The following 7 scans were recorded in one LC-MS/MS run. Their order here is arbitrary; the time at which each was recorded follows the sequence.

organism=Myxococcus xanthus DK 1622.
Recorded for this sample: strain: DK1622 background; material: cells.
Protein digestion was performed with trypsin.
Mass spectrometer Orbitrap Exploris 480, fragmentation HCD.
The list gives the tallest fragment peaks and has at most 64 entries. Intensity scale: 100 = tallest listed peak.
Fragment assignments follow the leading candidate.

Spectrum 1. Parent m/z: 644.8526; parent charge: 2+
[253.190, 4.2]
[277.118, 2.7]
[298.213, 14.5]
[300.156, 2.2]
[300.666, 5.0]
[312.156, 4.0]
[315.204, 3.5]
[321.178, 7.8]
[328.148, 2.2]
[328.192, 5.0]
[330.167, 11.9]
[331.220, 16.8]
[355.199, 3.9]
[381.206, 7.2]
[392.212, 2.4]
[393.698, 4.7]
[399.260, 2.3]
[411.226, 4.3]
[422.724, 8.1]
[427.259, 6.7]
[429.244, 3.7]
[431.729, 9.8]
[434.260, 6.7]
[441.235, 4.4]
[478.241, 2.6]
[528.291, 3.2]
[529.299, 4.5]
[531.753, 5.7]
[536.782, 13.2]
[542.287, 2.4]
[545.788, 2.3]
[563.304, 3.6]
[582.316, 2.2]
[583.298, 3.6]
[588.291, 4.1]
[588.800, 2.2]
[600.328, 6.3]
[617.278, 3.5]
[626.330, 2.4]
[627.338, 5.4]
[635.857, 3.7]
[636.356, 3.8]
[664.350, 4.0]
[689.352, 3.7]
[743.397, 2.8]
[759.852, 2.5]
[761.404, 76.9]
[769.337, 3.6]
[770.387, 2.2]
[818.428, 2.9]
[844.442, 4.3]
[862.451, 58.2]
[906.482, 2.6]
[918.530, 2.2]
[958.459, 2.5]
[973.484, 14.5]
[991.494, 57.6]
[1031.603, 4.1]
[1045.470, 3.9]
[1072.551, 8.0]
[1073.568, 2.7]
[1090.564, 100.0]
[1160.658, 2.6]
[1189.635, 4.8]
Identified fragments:
m/z 321.178: y3 +SSK
m/z 434.260: y4 +L
m/z 563.304: y5 +E
m/z 664.350: y6 +T
m/z 761.404: y7 +P
m/z 381.206: y7 2+
m/z 862.451: y8 +T
m/z 431.729: y8 2+
m/z 991.494: y9 +E
m/z 1090.564: y10 +V
m/z 545.788: y10 2+
m/z 1189.635: y11 +V
m/z 298.213: b3 +VVV
m/z 427.259: b4 +E
m/z 743.397: y7-H2O
m/z 844.442: y8-H2O
m/z 422.724: y8-H2O 2+
m/z 973.484: y9-H2O
m/z 1072.551: y10-H2O
m/z 536.782: y10-H2O 2+
m/z 399.260: a4
m/z 300.156: TPT internal
m/z 312.156: VET-H2O internal
m/z 328.148: ETP internal
m/z 330.167: VET internal
m/z 441.235: PTEL internal
Candidate sequences:
1) VVVETPTELSSK, probability 99%
tR = 19.5 min

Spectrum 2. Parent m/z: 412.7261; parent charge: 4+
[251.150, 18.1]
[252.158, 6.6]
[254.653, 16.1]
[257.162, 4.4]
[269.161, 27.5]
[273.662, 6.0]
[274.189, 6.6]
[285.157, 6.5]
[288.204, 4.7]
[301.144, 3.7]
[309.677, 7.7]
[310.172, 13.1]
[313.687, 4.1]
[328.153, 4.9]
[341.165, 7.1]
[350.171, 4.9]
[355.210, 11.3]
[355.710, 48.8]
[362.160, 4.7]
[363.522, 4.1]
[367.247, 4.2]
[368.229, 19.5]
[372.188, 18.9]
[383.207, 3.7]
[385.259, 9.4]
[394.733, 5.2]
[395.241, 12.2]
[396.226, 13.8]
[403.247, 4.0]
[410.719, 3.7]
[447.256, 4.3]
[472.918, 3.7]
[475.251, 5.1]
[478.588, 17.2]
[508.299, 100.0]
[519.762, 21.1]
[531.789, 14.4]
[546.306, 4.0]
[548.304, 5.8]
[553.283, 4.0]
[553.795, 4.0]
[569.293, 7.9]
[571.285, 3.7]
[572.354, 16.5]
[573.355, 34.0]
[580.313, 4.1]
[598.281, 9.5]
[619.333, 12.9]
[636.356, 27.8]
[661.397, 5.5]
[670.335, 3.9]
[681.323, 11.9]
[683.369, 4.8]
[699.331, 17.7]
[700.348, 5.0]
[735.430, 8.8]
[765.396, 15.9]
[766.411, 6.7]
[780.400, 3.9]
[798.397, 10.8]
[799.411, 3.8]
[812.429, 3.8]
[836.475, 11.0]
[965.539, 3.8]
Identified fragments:
m/z 274.189: y2 +VR
m/z 508.299: y4 +PH
m/z 254.653: y4 2+
m/z 636.356: y5 +Q
m/z 735.430: y6 +V
m/z 836.475: y7 +T
m/z 531.789: y9 2+ +PE
m/z 478.588: y13 3+
m/z 683.369: b7
m/z 812.429: b8 +E
m/z 619.333: b12 2+
m/z 257.162: y2-NH3
m/z 310.172: y5-NH3 2+
m/z 765.396: y14-NH3 2+
m/z 569.293: b6-NH3
m/z 328.153: PET internal
m/z 372.188: GAKD internal
Candidate sequences:
1) TLGAKDPETVQPHVR, probability 99%
tR = 12.7 min

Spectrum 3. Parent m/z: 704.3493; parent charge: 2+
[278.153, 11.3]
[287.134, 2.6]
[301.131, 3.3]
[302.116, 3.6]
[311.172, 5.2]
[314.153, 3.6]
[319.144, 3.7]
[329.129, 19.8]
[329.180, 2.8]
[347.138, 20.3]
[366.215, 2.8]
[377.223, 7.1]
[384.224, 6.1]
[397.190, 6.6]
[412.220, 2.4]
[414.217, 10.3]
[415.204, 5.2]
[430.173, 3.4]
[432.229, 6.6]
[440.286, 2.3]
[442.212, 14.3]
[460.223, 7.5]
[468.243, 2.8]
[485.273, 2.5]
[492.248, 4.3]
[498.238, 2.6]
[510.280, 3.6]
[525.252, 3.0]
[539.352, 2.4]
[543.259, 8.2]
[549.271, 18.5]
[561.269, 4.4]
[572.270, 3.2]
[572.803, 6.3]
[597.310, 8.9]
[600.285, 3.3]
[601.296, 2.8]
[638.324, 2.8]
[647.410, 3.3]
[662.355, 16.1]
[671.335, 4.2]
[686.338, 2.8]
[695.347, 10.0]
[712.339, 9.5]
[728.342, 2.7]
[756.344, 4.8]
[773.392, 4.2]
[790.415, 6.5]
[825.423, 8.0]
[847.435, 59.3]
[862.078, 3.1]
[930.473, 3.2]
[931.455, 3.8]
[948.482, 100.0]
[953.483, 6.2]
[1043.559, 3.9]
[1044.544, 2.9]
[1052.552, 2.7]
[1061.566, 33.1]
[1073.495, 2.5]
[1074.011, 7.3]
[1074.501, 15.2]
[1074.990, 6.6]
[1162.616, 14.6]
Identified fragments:
m/z 278.153: y2 +MK
m/z 377.223: y3 +V
m/z 492.248: y4 +D
m/z 549.271: y5 +G
m/z 662.355: y6 +L
m/z 790.415: y7 +Q
m/z 847.435: y8 +G
m/z 948.482: y9 +T
m/z 1061.566: y10 +L
m/z 1162.616: y11 +T
m/z 347.138: b4
m/z 460.223: b5 +L
m/z 561.269: b6 +T
m/z 773.392: y7-NH3
m/z 930.473: y9-H2O
m/z 931.455: y9-NH3
m/z 1043.559: y10-H2O
m/z 1044.544: y10-NH3
m/z 572.803: y11-H2O 2+
m/z 638.324: y12-H2O 2+
m/z 329.129: b4-H2O
m/z 442.212: b5-H2O
m/z 543.259: b6-H2O
m/z 600.285: b7-H2O
m/z 728.342: b8-H2O
m/z 319.144: a4
m/z 432.229: a5
m/z 695.347: p-H2O 2+
m/z 287.134: TGQ internal
Candidate sequences:
1) GGMTLTGQLGDVMK, probability 99%
Likely co-fragmented peptide: QGWFVKPTLVQLDSPTHR (3+), giving y4 510.280, y5 597.310, y6 712.339, y7 825.423, y8 953.483, y9 1052.552
tR = 28.0 min

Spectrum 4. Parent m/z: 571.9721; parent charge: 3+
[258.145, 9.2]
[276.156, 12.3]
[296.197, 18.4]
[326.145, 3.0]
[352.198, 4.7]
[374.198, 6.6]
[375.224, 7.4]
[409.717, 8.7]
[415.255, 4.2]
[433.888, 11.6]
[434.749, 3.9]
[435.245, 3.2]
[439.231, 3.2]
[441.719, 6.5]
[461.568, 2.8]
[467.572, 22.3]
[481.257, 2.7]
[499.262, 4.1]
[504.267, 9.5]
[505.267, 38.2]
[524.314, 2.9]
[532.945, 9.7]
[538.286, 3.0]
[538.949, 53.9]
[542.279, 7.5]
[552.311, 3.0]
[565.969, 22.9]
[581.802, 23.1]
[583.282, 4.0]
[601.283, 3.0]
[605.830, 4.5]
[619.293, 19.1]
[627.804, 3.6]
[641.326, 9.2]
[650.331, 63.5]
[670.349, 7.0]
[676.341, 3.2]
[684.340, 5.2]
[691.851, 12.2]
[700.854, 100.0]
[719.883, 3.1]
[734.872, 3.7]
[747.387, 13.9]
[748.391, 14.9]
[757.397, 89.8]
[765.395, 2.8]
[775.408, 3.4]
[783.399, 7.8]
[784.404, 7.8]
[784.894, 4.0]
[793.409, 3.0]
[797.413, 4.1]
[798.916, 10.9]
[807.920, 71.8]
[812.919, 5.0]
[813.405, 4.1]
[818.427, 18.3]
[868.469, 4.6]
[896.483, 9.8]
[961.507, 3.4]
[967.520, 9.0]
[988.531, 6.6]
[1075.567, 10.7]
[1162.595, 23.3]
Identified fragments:
m/z 276.156: y2 +EK
m/z 375.224: y3 +V
m/z 504.267: y4 +E
m/z 619.293: y5 +D
m/z 747.387: y6 +K
m/z 374.198: y6 2+
m/z 818.427: y7 +A
m/z 409.717: y7 2+
m/z 988.531: y9 +GL
m/z 1075.567: y10 +S
m/z 538.286: y10 2+
m/z 1162.595: y11 +S
m/z 581.802: y11 2+
m/z 650.331: y12 2+ +H
m/z 700.854: y13 2+ +T
m/z 467.572: y13 3+
m/z 757.397: y14 2+ +I
m/z 505.267: y14 3+
m/z 807.920: y15 2+ +T
m/z 538.949: y15 3+
m/z 415.255: b4
m/z 552.311: b5 +H
m/z 783.399: b8 +SSG
m/z 896.483: b9 +L
m/z 967.520: b10 +A
m/z 605.830: b12 2+ +KD
m/z 670.349: b13 2+ +E
m/z 719.883: b14 2+ +V
m/z 784.404: b15 2+ +E
m/z 258.145: y2-H2O
m/z 601.283: y5-H2O
m/z 641.326: y12-H2O 2+
m/z 691.851: y13-H2O 2+
m/z 748.391: y14-H2O 2+
m/z 798.916: y15-H2O 2+
m/z 296.197: b3-H2O
m/z 765.395: b8-H2O
m/z 565.969: p-H2O 3+
m/z 326.145: THS internal
m/z 352.198: ITH internal
m/z 439.231: ITHS internal
Candidate sequences:
1) VTITHSSGLAKDEVEK, probability 99%
tR = 12.6 min

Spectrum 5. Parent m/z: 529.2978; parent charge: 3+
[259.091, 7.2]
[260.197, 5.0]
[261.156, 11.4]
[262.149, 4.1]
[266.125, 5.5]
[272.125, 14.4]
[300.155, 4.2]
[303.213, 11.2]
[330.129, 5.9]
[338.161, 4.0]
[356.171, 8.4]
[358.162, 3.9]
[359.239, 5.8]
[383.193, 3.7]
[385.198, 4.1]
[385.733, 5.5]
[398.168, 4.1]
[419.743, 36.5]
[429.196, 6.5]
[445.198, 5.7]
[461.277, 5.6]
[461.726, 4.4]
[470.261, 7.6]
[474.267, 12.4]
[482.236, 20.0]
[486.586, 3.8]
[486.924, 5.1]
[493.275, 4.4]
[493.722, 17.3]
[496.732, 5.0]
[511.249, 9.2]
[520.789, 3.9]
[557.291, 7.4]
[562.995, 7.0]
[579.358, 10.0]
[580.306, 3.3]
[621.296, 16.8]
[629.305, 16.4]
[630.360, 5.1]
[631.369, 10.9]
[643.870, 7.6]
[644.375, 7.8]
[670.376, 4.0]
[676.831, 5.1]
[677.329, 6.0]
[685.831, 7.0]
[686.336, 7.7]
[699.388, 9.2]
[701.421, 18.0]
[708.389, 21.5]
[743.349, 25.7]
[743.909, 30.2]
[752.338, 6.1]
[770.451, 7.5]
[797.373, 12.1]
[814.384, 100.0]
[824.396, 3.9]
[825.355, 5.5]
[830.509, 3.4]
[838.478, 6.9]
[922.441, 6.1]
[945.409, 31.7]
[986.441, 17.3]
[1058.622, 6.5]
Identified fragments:
m/z 261.156: y2 +NK
m/z 461.277: y4 +TV
m/z 830.509: y8
m/z 1058.622: y10 +LD
m/z 643.870: y12 2+ +EV
m/z 708.389: y13 2+ +E
m/z 743.909: y14 2+ +A
m/z 300.155: b3 +VAE
m/z 429.196: b4 +E
m/z 699.388: y13-H2O 2+
m/z 644.375: y12 2+ isotope
Candidate sequences:
1) VAEEVLDKAGITVNK, probability 99%
tR = 20.5 min

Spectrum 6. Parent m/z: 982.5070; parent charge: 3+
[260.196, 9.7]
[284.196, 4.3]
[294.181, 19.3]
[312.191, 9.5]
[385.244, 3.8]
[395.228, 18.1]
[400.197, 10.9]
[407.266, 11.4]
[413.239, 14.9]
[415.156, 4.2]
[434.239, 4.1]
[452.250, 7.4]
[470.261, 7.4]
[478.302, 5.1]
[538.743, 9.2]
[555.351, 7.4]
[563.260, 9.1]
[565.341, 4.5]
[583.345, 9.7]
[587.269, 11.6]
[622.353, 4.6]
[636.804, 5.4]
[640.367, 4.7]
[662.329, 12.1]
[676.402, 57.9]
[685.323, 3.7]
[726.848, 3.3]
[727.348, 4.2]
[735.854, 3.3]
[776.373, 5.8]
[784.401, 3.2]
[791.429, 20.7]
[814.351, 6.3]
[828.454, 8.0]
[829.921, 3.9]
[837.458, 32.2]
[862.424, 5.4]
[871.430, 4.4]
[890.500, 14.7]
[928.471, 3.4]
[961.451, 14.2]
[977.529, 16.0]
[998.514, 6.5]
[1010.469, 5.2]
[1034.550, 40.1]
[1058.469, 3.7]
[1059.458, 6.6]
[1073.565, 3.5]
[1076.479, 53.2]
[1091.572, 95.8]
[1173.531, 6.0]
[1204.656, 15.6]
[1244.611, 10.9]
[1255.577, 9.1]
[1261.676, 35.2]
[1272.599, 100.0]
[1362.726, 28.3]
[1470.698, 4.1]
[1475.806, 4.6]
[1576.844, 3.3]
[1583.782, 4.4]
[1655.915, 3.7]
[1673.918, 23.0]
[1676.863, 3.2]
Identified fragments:
m/z 260.196: y2 +LK
m/z 407.266: y3 +F
m/z 478.302: y4 +A
m/z 676.402: y6 +PT
m/z 791.429: y7 +D
m/z 890.500: y8 +V
m/z 977.529: y9 +S
m/z 1034.550: y10 +G
m/z 1091.572: y11 +G
m/z 1204.656: y12 +L
m/z 1261.676: y13 +G
m/z 1362.726: y14 +T
m/z 1475.806: y15 +L
m/z 1576.844: y16 +T
m/z 1673.918: y17 +P
m/z 837.458: y17 2+
m/z 400.197: b3 +YVH
m/z 563.260: b4 +Y
m/z 662.329: b5 +V
m/z 776.373: b6 +N
m/z 961.451: b8 +NA
m/z 1076.479: b9 +D
m/z 538.743: b9 2+
m/z 1173.531: b10 +P
m/z 587.269: b10 2+
m/z 1272.599: b11 +V
m/z 636.804: b11 2+
m/z 685.323: b12 2+ +P
m/z 1470.698: b13 +T
m/z 735.854: b13 2+
m/z 1583.782: b14 +L
m/z 871.430: b16 2+ +TG
m/z 1073.565: y11-H2O
m/z 828.454: y17-H2O 2+
m/z 1058.469: b9-H2O
m/z 1059.458: b9-NH3
m/z 1255.577: b11-NH3
m/z 726.848: b13-H2O 2+
m/z 862.424: b16-H2O 2+
m/z 1244.611: a11
m/z 294.181: PVP internal
m/z 312.191: PTL internal
m/z 385.244: LTGL internal
m/z 395.228: PVPT internal
m/z 413.239: PTLT internal
m/z 415.156: NNAD internal
m/z 470.261: PTLTG internal
m/z 583.345: PTLTGL internal
m/z 727.348: b13-H2O 2+ isotope
Candidate sequences:
1) YVHYVNNADPVPTLTGLGGSVDPTAFLK, probability 99%
tR = 35.9 min

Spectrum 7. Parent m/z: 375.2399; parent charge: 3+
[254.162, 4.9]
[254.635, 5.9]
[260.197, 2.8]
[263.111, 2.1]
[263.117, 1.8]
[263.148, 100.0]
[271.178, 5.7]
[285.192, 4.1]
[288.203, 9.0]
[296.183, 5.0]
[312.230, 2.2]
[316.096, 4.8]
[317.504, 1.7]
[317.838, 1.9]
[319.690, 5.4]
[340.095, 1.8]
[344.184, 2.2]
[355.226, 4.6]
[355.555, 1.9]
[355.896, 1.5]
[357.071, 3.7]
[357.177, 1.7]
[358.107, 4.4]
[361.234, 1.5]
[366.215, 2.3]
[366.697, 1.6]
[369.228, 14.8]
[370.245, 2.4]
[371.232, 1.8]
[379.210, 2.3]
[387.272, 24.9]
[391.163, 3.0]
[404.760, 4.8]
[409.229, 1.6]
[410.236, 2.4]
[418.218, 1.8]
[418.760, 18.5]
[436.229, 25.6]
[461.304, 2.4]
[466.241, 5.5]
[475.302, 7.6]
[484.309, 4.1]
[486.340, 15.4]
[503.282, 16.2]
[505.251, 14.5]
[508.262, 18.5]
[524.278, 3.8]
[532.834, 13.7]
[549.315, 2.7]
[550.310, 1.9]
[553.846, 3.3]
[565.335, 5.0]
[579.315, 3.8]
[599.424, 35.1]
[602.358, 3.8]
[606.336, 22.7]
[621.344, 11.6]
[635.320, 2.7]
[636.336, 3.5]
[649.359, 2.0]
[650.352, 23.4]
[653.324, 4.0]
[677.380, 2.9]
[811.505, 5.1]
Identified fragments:
m/z 288.203: y2 +LR
m/z 387.272: y3 +V
m/z 486.340: y4 +V
m/z 599.424: y5 +L
m/z 811.505: y7 +PD
m/z 484.309: y8 2+ +R
m/z 263.148: b4 2+
m/z 319.690: b5 2+ +L
m/z 369.228: b6 2+ +V
m/z 418.760: b7 2+ +V
m/z 475.302: b8 2+ +L
m/z 271.178: y2-NH3
m/z 370.245: y3-NH3
m/z 296.183: b2-NH3
m/z 508.262: b4-NH3
m/z 254.635: b4-NH3 2+
m/z 621.344: b5-NH3
m/z 254.162: RP internal
m/z 312.230: LVV internal
Candidate sequences:
1) RRPDLVVLR, probability 99%
tR = 16.8 min